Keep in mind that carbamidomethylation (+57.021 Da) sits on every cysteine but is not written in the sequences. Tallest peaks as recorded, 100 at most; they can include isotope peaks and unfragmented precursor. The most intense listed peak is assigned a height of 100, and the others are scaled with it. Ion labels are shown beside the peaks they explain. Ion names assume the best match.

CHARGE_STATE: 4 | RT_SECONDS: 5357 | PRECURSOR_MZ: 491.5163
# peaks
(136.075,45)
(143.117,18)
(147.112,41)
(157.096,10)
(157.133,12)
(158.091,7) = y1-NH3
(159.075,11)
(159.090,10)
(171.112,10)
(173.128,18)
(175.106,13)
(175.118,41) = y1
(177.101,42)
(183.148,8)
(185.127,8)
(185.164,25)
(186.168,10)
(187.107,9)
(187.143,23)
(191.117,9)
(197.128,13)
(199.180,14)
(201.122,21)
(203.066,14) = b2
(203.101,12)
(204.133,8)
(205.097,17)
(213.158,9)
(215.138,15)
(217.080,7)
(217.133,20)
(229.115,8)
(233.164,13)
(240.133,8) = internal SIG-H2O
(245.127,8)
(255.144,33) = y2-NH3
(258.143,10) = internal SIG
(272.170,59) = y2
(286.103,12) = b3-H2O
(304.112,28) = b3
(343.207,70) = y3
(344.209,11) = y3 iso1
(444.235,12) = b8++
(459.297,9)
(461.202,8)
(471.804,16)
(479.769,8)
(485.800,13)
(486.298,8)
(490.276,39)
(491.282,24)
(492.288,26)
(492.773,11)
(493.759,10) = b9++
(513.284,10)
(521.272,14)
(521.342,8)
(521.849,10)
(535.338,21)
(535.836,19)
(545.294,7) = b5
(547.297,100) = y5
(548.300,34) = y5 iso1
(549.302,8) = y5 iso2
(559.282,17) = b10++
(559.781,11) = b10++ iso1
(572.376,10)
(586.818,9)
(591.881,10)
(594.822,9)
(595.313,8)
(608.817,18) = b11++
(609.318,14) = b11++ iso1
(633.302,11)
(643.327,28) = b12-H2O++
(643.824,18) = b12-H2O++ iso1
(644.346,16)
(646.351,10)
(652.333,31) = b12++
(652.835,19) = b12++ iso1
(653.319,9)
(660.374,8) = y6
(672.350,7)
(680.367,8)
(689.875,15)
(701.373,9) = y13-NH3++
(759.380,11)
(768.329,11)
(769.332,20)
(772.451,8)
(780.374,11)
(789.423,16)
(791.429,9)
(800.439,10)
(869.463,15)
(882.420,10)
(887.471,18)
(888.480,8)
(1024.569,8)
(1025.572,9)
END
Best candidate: SDTIKADRVMVSIGFAPR, probability 99%
Molecular formula: C85H143N25O26S
Calculated monoisotopic mass: 1962.0357 Da
Error: +0.2 ppm
Intensity explained: 39%
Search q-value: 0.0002
Precursor neutral mass: 1962.036 Da

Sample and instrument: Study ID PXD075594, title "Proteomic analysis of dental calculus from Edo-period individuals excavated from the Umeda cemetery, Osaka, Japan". Recorded for this sample: organism: Homo sapiens; material: dental calculus (archaeological). Proteolytic enzyme: trypsin. Instrument: Q Exactive Plus; fragmentation: HCD.